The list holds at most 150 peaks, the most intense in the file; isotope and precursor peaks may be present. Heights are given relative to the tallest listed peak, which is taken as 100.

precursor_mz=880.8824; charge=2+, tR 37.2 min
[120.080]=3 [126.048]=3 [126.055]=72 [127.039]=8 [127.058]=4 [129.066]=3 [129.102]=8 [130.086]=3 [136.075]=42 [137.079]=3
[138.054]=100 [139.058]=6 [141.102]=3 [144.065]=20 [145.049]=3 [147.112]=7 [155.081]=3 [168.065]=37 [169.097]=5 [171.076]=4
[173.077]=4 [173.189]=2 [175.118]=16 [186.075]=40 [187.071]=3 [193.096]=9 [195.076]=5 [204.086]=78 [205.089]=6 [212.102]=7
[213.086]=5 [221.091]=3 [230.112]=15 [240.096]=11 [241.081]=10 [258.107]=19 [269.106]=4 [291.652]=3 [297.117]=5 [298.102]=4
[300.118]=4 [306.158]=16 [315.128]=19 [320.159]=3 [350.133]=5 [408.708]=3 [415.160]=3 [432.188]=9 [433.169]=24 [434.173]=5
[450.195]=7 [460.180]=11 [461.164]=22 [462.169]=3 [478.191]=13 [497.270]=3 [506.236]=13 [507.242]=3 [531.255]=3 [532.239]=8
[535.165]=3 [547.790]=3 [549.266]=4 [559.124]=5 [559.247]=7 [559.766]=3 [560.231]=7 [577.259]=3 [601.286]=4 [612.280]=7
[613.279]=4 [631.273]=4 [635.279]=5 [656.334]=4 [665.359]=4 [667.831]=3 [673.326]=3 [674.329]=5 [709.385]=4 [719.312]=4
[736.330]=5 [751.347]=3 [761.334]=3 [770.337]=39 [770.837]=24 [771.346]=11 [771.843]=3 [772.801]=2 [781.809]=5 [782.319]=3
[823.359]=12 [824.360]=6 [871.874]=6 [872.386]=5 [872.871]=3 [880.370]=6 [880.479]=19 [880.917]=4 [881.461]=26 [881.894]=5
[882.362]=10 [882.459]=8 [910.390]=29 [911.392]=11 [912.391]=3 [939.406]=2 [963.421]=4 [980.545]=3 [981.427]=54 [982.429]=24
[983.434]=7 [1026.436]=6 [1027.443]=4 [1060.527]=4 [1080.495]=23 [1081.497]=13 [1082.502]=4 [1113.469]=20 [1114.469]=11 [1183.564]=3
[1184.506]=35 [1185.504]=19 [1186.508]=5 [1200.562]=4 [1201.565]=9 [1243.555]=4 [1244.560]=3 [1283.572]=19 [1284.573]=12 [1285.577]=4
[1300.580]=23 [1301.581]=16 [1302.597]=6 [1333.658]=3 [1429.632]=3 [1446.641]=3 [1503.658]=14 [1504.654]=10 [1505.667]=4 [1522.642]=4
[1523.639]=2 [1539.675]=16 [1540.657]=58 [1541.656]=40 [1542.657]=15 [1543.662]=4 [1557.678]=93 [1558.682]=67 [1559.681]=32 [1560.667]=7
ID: QEGYVASSTEAEMR + O-linked sugar of composition HexNAc1 (+203.079 Da) (site open) (strong, 90%)
Interpreted peaks: 136.075 immonium Y; 137.079 immonium Y 13C; 138.054 HexNAc fragment oxonium; 139.058 HexNAc fragment oxonium 13C; 144.065 HexNAc fragment oxonium; 168.065 HexNAc-2H2O oxonium; 175.118 y1; 186.075 HexNAc-H2O oxonium; 187.071 internal EG; 193.096 internal GY-CO; 204.086 HexNAc oxonium; 205.089 HexNAc oxonium 13C; 221.091 internal GY; 230.112 a2; 240.096 b2-H2O; 241.081 b2-NH3; 258.107 b2; 297.117 b3-H2O; 298.102 b3-NH3; 306.158 y2; 315.128 b3; 320.159 internal GYV; 350.133 internal EGY; 450.195 a4; 460.180 b4-H2O; 461.164 b4-NH3; 462.169 b4-NH3 13C; 478.191 b4; 506.236 y4; 507.242 y4 13C; 532.239 y10-NH3(2+); 549.266 a5; 559.247 b5-H2O; 560.231 b5-NH3; 577.259 b5; 631.273 b6-NH3; 635.279 y5; 736.330 y6; 823.359 y7; 824.360 y7 13C; 910.390 y8; 911.392 y8 13C; 912.391 y8 13C2; 963.421 y9-H2O; 981.427 y9; 982.429 y9 13C; 983.434 y9 13C2; 1080.495 y10; 1081.497 y10 13C; 1082.502 y10 13C2; 1243.555 y11; 1244.560 y11 13C; 1300.580 y12; 1301.581 y12 13C; 1429.632 y13; 1557.678 Y0; 1558.682 Y0 13C; 1559.681 Y0 13C2

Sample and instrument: Derived from Mus musculus. Experimental condition: strain: C57BL/6J; material: quadriceps muscle; extract: multiplexed kinase inhibitor bead enrichment. The proteins were cleaved with trypsin. For these measurements the instrument was Q Exactive HF and fragmentation was done by HCD.